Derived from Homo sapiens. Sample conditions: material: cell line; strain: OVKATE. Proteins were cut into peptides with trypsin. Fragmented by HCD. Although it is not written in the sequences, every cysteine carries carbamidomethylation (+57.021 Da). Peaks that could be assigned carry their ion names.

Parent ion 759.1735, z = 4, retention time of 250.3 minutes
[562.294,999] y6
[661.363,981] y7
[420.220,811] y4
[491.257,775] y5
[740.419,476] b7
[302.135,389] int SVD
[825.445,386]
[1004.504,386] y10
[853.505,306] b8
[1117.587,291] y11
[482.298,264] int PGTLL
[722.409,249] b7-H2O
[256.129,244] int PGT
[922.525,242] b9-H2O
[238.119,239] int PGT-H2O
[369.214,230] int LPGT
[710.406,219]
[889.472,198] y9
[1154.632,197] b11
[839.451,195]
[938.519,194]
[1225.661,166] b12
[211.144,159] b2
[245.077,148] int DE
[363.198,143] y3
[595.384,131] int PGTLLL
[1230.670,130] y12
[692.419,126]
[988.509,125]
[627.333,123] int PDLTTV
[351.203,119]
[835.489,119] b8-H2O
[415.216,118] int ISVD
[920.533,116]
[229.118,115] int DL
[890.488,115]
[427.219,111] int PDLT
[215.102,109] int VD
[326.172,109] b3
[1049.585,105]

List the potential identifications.
LPDLTTVISVDAPLPGTLLLDEVVAAGSTR [0.99]

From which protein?
Medium-chain acyl-CoA ligase ACSF2, mitochondrial (ACSF2, Q96CM8), residues 210 to 239.